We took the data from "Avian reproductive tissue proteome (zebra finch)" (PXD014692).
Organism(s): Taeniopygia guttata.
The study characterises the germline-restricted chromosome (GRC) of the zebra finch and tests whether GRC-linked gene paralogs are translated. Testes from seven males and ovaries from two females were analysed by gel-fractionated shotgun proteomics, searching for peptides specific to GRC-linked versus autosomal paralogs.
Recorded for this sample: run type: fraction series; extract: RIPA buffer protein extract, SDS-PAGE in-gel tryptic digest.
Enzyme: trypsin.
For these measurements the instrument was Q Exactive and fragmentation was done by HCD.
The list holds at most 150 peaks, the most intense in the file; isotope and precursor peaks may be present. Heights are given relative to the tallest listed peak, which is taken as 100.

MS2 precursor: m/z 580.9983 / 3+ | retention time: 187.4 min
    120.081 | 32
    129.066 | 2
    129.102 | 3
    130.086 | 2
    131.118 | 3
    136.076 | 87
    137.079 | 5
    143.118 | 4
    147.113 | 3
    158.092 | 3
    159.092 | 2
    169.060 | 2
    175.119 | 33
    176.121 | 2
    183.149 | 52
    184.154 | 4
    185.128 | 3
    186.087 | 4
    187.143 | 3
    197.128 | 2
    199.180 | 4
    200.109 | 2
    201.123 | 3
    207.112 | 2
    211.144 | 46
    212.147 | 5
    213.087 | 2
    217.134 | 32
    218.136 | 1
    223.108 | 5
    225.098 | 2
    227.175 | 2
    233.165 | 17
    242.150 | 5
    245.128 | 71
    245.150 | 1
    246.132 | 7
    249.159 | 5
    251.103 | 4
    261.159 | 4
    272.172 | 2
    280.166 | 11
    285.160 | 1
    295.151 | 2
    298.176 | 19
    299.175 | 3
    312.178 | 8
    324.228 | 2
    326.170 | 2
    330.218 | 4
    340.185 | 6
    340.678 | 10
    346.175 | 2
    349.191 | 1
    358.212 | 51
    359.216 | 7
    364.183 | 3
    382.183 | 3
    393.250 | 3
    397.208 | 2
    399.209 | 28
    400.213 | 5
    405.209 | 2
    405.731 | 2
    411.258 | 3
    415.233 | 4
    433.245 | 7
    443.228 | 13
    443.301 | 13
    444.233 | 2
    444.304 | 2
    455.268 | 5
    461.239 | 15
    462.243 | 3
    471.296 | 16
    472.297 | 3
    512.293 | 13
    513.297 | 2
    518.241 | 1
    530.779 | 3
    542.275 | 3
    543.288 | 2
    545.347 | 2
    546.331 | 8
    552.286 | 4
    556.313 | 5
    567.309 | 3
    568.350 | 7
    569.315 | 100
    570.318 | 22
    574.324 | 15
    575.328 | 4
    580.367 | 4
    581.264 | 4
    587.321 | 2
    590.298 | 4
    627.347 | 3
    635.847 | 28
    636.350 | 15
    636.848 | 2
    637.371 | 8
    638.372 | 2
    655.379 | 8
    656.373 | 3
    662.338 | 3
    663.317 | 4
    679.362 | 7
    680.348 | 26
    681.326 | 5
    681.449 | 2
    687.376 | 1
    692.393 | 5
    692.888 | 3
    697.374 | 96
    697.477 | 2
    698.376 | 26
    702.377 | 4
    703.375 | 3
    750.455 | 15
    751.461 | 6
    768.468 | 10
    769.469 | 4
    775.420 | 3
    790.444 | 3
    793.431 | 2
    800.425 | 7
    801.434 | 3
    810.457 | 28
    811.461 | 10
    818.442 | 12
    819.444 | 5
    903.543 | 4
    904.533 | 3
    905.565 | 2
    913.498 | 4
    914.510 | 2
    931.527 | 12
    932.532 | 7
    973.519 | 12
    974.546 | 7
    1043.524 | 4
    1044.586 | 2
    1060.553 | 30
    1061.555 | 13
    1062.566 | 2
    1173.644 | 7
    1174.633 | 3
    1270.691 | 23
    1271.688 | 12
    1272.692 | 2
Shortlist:
1. LPFIPLSYIQGLSHR, 0.98
Theoretical neutral mass: 1739.9723 Da | Bonds covered: 13 of 14 | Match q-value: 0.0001 | Source protein: Calcium load-activated calcium channel (TMCO1, A0A674HUH6) | Position in protein: 117-131 | Taxon: Taeniopygia guttata
Fragment matches:
- 120.081: Imm-F
- 136.076: Imm-Y
- 137.079: Imm-Y iso1
- 158.092: y1-NH3
- 175.119: y1
- 176.121: y1 iso1
- 183.149: a2
- 184.154: a2 iso1
- 186.087: int(QG)
- 200.109: y3++
- 201.123: int(LS)
- 211.144: b2
- 212.147: b2 iso1
- 217.134: int(PF-CO)
- 218.136: int(PF-CO) iso1
- 223.108: int(SY-CO)
- 225.098: int(SH)
- 233.165: int(FI-CO)
- 242.150: int(IQ)
- 245.128: int(PF)
- 246.132: int(PF) iso1
- 251.103: int(SY)
- 261.159: int(FI)
- 280.166: int(PLS-H2O)
- 285.160: y5++
- 295.151: y2-NH3
- 298.176: int(PLS)
- 312.178: y2
- 324.228: int(IPL)
- 330.218: a3
- 340.185: y6-H2O++
- 340.678: y6-NH3++
- 346.175: int(LSY-H2O)
- 349.191: y6++
- 358.212: b3
- 359.216: b3 iso1
- 364.183: int(LSY)
- 382.183: y3-NH3
- 399.209: y3
- 400.213: y3 iso1
- 405.731: y7++
- 411.258: int(IPLS)
- 443.301: a4
- 444.304: a4 iso1
- 455.268: int(PFIP)
- 461.239: int(PLSY)
- 462.243: int(PLSY) iso1
- 471.296: b4
- 472.297: b4 iso1
- 512.293: y4
- 513.297: y4 iso1
- 530.779: y9++
- 552.286: y5-NH3
- 568.350: b5
- 569.315: y5
- 570.318: y5 iso1
- 574.324: int(PLSYI)
- 575.328: int(PLSYI) iso1
- 587.321: y10++
- 635.847: y11++
- 636.350: y11++ iso1
- 636.848: y11++ iso2
- 655.379: int(PFIPLS)
- 679.362: y6-H2O
- 680.348: y6-NH3
- 692.393: y12++
- 697.374: y6
- 698.376: y6 iso1
- 702.377: int(PLSYIQ)
- 703.375: int(PLSYIQ) iso1
- 750.455: b7-H2O
- 751.461: b7-H2O iso1
- 768.468: b7
- 769.469: b7 iso1
- 775.420: b14-NH3++
- 793.431: y7-NH3
- 810.457: y7
- 811.461: y7 iso1
- 931.527: b8
- 932.532: b8 iso1
- 973.519: y8
- 1043.524: y9-NH3
- 1060.553: y9
- 1061.555: y9 iso1
- 1062.566: y9 iso2
- 1173.644: y10
- 1270.691: y11
- 1271.688: y11 iso1
- 1272.692: y11 iso2